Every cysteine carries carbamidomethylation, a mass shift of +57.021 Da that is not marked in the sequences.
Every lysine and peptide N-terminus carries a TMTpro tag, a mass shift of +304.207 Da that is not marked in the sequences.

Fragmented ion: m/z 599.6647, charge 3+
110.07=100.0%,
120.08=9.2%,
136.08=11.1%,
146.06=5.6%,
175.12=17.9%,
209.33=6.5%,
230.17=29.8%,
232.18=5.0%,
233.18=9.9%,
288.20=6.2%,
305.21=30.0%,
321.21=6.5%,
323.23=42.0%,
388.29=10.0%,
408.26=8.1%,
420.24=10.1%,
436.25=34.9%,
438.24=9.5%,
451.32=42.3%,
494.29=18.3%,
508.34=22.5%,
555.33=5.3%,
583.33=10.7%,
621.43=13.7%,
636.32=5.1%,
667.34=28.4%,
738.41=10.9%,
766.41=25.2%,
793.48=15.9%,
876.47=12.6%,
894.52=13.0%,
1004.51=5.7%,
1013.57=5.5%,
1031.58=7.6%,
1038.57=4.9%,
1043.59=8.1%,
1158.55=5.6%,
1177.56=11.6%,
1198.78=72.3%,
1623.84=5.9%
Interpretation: DGW[Trp->Kynurenin]VHTGDIGK (prob. 90%)
Formula: C67[13C]14H127N17[15N]4O24; Monoisotopic mass: 1795.9714 Da; Mass error: +0.5 ppm; Matched intensity: 49%; Bond coverage: 8 of 10; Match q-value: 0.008; Protein match: Long-chain-fatty-acid--CoA ligase (ACSL1, A0A9F2QTX3); Stretches of unproven order: G2-W3, G7-D8
Peak assignments: 451.32 -> y1; 508.34 -> y2; 621.43 -> y3; 793.48 -> y5; 894.52 -> y6; 1031.58 -> y7; 420.24 -> b1; 667.34 -> b3; 766.41 -> b4; 1004.51 -> b6; 1013.57 -> y7-H2O; 1158.55 -> b8-H2O; 636.32 -> b9-H2O++; 738.41 -> a4; 110.07 -> imm H; 305.21 -> tag ion

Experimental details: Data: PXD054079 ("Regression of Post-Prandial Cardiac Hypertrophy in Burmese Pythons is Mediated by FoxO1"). The sample comes from Python bivittatus. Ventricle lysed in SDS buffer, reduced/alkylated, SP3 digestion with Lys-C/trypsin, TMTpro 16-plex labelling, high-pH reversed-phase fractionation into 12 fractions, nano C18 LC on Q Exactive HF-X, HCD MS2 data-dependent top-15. Experimental condition: material: heart ventricle tissue; mixed: pooled feeding timepoints (TMT multiplex). Proteolytic enzyme: trypsin. Analysis was carried out on Q Exactive HF-X. These are deconvoluted peaks, so an ion of higher charge, the precursor included, can appear at its 1+ m/z.